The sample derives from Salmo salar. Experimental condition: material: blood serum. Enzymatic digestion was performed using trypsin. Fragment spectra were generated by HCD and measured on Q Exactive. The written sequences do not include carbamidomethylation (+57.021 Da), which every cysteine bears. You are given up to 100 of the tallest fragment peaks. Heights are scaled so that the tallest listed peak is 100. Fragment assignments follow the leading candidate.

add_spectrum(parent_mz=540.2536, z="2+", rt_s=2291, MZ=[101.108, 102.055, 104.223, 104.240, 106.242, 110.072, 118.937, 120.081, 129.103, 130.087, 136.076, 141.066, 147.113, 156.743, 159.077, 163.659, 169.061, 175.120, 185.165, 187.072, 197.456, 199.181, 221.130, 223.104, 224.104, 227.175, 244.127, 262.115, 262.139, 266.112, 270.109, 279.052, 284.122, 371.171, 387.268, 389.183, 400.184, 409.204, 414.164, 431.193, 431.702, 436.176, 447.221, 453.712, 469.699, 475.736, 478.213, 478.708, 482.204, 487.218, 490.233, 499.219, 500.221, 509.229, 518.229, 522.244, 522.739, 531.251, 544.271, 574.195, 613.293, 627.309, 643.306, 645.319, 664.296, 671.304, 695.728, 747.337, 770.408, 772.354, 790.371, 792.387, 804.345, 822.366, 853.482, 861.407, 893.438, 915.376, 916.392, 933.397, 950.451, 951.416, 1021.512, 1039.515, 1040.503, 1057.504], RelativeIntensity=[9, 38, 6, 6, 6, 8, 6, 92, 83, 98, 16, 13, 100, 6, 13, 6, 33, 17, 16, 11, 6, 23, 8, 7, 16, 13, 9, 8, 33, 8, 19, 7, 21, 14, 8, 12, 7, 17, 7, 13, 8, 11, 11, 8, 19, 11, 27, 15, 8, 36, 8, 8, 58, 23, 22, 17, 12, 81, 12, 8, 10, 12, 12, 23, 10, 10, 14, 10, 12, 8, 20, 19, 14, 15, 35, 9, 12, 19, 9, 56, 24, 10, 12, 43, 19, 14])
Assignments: 147.11 y1+ +K, 284.12 y2+ +D(na), 431.19 y3+ +F, 544.27 y4+ +L, 645.32 y5+ +T, 792.39 y6+ +F, 893.44 y7+ +T, 447.22 y7++, 950.45 y8+ +G, 475.74 y8++, 187.07 b2+ +EG, 933.40 b8+, 129.10 y1-H2O+, 130.09 y1-NH3+, 266.11 y2-H2O+, 414.16 y3-NH3+, 627.31 y5-H2O+, 169.06 b2-H2O+, 270.11 b3-H2O+, 518.23 b5-H2O+, 915.38 b8-H2O+, 102.06 a1+, 159.08 a2+, 531.25 precursor-H2O++, 499.22 int(TLFD(na)), 101.11 immonium K, 120.08 immonium F
Interpretation: EGTFTLFDK and a sodium ion in place of a proton (+21.982 Da), position not fixed by the fragments
Est. probability: 90%
Other contenders: n/a
Measured neutral mass: 1078.493 Da